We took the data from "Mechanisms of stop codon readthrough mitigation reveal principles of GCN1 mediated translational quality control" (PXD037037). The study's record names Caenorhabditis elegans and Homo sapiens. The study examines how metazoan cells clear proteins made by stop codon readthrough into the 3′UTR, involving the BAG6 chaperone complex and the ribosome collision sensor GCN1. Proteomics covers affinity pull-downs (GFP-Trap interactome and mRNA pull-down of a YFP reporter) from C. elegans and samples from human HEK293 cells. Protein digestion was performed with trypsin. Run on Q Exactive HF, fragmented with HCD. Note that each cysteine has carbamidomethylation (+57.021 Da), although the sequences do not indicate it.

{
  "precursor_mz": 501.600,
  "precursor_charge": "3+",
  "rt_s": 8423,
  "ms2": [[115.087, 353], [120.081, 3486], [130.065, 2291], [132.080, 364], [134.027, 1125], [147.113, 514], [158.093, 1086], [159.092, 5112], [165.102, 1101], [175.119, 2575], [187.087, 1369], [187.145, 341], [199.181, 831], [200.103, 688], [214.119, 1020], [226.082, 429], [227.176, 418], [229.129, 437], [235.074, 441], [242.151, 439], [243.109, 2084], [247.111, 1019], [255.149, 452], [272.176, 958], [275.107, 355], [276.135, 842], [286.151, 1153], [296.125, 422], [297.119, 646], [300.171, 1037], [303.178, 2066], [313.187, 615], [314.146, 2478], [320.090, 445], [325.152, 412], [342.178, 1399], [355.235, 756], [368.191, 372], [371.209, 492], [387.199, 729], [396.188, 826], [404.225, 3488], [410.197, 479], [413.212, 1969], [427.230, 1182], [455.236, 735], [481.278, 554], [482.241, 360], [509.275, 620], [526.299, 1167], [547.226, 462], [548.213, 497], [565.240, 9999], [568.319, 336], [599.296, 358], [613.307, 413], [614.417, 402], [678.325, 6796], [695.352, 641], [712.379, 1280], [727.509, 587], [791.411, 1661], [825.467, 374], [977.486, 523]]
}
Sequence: no peptide assigned